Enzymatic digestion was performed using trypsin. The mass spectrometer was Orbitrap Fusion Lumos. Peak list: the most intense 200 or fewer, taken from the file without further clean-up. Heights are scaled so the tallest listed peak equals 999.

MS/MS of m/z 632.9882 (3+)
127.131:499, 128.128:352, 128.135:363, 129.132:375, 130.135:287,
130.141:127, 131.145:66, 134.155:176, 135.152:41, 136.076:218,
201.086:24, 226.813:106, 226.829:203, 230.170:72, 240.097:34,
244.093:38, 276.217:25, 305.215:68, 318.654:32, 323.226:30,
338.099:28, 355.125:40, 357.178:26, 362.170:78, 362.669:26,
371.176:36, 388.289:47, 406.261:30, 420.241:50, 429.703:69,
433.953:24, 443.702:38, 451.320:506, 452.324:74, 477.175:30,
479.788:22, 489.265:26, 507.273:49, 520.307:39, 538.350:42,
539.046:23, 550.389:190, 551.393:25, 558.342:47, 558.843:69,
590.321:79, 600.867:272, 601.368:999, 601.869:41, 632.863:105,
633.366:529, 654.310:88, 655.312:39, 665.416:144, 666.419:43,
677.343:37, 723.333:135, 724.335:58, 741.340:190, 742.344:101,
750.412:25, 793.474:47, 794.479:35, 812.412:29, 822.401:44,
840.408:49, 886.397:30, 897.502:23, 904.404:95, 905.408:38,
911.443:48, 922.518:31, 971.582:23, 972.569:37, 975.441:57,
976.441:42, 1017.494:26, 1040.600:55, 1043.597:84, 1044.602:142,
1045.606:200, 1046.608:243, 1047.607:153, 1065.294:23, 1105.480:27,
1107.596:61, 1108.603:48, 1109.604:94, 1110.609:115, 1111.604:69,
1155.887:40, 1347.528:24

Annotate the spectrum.
reporter (127.131), reporter (128.128), reporter (128.135), reporter (129.132), reporter (130.135), reporter (130.141), reporter (131.145), reporter (134.155), reporter (135.152), imm Y (136.076), whole tag (305.215), b(1) (420.241), y(1) (451.320), y(1) isotope (452.324), b(2)-18 (489.265), b(2) (507.273), y(2) (550.389), y(2) isotope (551.393), b(3) (654.310), b(3) isotope (655.312), y(3) (665.416), y(3) isotope (666.419), b(4)-64 (677.343), b(4)-18 (723.333), b(4)-18 isotope (724.335), b(4) (741.340), b(4) isotope (742.344), y(4) (793.474), y(4) isotope (794.479), b(5)-64 (840.408), b(5)-18 (886.397), b(5) (904.404), b(5) isotope (905.408), b(6)-64 (911.443), y(5) (922.518), b(6) (975.441), b(6) isotope (976.441)

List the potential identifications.
(+304.21)-DSM(+15.99)SYAEQDVK(+304.21)
Assignment confidence: confident, 99%

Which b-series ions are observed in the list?
b1, b2, b3, b4, b5 and b6.

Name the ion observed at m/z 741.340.
Ion b(4) is the peak at m/z 741.340: the first 4 residues (DSMS), charge 1+.